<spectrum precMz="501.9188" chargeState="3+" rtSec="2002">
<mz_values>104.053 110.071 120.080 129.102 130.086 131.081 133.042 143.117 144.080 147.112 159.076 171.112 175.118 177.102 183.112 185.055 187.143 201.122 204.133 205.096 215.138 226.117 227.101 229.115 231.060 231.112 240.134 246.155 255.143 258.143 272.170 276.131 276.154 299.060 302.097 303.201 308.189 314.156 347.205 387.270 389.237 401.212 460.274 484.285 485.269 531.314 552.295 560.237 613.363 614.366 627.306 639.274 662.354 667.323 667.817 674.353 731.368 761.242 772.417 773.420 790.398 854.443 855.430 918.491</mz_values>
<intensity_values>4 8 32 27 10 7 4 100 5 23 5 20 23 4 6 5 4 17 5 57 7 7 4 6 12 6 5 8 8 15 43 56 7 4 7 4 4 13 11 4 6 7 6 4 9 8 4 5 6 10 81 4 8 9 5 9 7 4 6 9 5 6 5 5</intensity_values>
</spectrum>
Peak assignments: {"a2": 143.12, "y1-H2O": 129.10, "y1": 147.11, "b2": 171.11, "a3": 258.14, "y1-NH3": 130.09, "y12 2+": 667.32, "y6": 662.35, "y5": 531.31, "int. DDA": 302.10, "y2": 276.15, "y4": 460.27, "y3": 389.24, "imm M": 104.05, "y10 2+": 552.30}
Best candidate: AVDDANKQMAALEK (near certain)
Formula: C62H106N18O23S
Calculated monoisotopic mass: 1502.7399 Da
Error: -3.5 ppm
Intensity explained: 31%
Bonds covered: 8 of 13
Source protein: OmpA-like domain-containing protein (NITMOv2_2507, A0A0K2GD97)
Location: 151-164

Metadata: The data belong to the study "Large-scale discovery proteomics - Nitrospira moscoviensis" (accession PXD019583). The biological material was derived from Nitrospira moscoviensis. Experimental condition: run type: fraction series; strain: M-1; genome: NZ_CP011801.1; material: cells; medium: NOB mineral salts medium with nitrite; setting: membrane bioreactor, steady state; extract: soluble protein fraction, high pH reversed-phase fractionated; fraction: high pH fraction 2. Proteins were proteolysed with trypsin. MS/MS acquired on Q Exactive.